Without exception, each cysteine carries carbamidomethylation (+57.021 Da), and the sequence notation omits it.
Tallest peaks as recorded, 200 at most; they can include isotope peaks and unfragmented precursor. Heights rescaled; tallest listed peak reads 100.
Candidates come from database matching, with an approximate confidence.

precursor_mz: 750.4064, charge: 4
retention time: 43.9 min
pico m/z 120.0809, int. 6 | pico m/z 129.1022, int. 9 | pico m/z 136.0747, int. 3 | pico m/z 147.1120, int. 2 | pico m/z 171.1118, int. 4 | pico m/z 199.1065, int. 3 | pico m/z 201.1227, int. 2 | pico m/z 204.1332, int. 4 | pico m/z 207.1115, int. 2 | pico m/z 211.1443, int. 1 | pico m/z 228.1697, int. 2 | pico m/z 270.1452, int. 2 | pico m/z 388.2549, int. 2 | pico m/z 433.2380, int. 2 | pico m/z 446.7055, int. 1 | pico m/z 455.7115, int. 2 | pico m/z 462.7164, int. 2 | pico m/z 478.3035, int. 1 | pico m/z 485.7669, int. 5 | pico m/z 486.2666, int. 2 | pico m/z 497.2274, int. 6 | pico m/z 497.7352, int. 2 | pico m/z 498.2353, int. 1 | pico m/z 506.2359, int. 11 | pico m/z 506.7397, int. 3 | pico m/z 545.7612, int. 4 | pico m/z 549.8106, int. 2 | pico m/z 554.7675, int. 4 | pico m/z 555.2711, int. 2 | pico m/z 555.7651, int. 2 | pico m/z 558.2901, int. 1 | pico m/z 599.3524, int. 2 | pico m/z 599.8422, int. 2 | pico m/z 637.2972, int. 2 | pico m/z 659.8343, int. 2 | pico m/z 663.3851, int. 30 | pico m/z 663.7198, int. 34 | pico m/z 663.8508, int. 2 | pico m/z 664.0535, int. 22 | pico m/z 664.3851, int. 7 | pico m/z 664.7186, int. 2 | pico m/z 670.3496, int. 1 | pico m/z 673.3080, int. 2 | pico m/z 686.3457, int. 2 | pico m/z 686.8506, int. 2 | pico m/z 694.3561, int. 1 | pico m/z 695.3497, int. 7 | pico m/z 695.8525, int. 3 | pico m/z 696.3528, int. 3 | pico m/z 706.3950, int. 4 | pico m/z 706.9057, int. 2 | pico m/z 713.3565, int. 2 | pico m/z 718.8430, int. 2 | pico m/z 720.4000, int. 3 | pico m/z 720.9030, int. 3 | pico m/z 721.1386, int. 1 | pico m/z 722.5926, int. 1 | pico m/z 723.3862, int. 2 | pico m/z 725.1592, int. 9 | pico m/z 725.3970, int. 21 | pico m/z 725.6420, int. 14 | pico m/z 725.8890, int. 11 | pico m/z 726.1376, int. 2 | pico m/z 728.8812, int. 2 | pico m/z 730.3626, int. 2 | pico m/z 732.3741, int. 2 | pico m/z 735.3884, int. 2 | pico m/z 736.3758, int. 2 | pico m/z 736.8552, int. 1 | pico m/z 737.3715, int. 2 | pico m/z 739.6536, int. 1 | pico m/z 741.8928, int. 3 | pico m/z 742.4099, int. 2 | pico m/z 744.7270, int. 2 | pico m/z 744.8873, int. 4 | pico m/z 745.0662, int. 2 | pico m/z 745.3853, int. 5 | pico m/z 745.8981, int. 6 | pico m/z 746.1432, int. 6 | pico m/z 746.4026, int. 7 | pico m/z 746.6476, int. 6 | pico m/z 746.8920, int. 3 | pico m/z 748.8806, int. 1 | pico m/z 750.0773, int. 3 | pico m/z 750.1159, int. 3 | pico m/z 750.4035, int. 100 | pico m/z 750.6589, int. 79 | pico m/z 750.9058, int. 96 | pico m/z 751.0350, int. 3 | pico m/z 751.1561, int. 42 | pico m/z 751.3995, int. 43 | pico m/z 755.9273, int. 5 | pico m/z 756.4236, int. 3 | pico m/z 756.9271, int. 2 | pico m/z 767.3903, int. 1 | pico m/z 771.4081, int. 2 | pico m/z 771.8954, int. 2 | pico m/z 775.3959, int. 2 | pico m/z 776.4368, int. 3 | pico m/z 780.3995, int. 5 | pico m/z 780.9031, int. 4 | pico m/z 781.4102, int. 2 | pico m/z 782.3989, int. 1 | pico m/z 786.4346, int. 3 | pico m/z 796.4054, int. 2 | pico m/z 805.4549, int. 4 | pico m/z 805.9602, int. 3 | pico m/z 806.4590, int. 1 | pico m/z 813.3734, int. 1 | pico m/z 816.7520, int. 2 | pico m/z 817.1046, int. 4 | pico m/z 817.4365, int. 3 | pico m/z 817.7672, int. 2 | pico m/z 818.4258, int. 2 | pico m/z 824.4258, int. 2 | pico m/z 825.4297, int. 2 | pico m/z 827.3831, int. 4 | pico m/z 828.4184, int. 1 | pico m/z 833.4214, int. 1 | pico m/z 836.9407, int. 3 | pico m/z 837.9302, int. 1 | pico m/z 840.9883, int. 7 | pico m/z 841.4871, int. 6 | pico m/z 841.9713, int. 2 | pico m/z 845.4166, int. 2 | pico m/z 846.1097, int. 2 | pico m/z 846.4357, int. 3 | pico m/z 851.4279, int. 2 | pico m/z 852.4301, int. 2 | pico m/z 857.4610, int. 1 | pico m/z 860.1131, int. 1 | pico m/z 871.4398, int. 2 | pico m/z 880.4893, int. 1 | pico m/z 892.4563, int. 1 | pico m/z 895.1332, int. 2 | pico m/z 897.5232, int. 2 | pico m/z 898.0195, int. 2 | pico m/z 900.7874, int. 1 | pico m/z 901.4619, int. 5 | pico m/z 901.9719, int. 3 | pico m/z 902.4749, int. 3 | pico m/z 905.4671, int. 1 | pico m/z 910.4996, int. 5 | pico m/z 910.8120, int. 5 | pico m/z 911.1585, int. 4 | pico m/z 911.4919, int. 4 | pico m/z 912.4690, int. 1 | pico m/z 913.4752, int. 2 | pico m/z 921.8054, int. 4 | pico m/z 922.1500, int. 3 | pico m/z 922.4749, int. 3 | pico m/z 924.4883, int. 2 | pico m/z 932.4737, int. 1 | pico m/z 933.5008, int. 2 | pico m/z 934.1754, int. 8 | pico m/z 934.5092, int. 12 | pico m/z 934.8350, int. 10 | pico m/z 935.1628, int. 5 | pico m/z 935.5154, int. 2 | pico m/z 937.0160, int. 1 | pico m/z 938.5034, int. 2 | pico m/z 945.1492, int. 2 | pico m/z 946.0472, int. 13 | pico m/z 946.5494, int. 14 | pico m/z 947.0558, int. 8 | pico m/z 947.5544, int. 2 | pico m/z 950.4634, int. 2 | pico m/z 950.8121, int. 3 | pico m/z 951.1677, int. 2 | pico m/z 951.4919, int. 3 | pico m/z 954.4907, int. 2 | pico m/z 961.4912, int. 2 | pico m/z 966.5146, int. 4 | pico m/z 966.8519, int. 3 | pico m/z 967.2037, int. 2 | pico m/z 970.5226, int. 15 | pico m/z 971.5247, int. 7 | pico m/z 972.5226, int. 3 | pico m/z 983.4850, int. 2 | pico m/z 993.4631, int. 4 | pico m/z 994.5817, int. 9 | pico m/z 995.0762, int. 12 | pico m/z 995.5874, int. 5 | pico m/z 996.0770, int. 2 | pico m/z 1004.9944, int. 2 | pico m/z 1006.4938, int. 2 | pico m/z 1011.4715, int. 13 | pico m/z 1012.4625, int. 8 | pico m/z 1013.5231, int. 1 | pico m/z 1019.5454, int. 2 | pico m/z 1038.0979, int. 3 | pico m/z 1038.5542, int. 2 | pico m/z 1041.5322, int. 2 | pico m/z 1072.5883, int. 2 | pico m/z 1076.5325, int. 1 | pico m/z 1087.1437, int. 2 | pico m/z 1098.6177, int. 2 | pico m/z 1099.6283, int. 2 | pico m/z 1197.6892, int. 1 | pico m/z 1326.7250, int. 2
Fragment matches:
* 129.1022 = y1-H2O
* 147.1120 = y1
* 171.1118 = a2
* 199.1065 = b2
* 204.1332 = y2
* 211.1443 = int PI
* 228.1697 = int VK
* 270.1452 = b3
* 388.2549 = y4
* 462.7164 = b9++
* 478.3035 = int PPIAV
* 485.7669 = y9++
* 486.2666 = y9++ isotope
* 497.2274 = b10-H2O++
* 506.2359 = b10++
* 506.7397 = b10++ isotope
* 545.7612 = b11-H2O++
* 549.8106 = y10++
* 554.7675 = b11++
* 555.2711 = b11++ isotope
* 599.3524 = y11++
* 659.8343 = b13++
* 663.3851 = y19+++
* 663.7198 = y19+++ isotope
* 664.0535 = y19+++ 2nd isotope
* 664.3851 = y19+++ 3rd isotope
* 673.3080 = b6
* 686.3457 = b14-H2O++
* 686.8506 = b14-H2O++ isotope
* 695.3497 = b14++
* 695.8525 = b14++ isotope
* 696.3528 = b14++ 2nd isotope
* 720.4000 = y13++
* 720.9030 = y13++ isotope
* 736.3758 = b15-NH3++
* 744.8873 = b15++
* 745.3853 = b15++ isotope
* 745.8981 = p-H2O++++
* 746.1432 = p-NH3++++
* 750.4035 = p++++
* 750.6589 = p++++ isotope
* 750.9058 = p++++ 2nd isotope
* 751.1561 = p++++ 3rd isotope
* 755.9273 = y14++
* 756.4236 = y14++ isotope
* 756.9271 = y14++ 2nd isotope
* 771.4081 = b16-H2O++
* 771.8954 = b16-NH3++
* 780.3995 = b16++
* 780.9031 = b16++ isotope
* 781.4102 = b16++ 2nd isotope
* 805.4549 = y15++
* 805.9602 = y15++ isotope
* 806.4590 = y15++ 2nd isotope
* 827.3831 = b8
* 828.4184 = b17-NH3++
* 836.9407 = b17++
* 840.9883 = y16++
* 841.4871 = y16++ isotope
* 892.4563 = b18-H2O++
* 897.5232 = y17++
* 898.0195 = y17++ isotope
* 901.4619 = b18++
* 910.4996 = y26+++
* 934.1754 = y27+++
* 934.5092 = y27+++ isotope
* 946.0472 = y18++
* 946.5494 = y18++ isotope
* 947.0558 = y18++ 2nd isotope
* 947.5544 = y18++ 3rd isotope
* 951.4919 = b28+++
* 966.5146 = y28+++
* 966.8519 = y28+++ isotope
* 970.5226 = y9
* 971.5247 = y9 isotope
* 972.5226 = y9 2nd isotope
* 993.4631 = b10-H2O
* 994.5817 = y19++
* 995.0762 = y19++ isotope
* 1011.4715 = b10
* 1038.0979 = y20++
* 1098.6177 = y10
* 1099.6283 = y10 isotope
* 1197.6892 = y11
* 1326.7250 = y12
Putative peptide: TPACRSPGPSPPIAVALEVKPQLEDAIGK, very high
Chemical formula: C132H220N36O41S
Calculated mass: 2997.5957 Da
Precursor error: +0.3 ppm
Matched intensity: 68%

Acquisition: The sample: run type: standard. MS2 fragmentation method: HCD. No biological sample was used; the peptides were synthesised.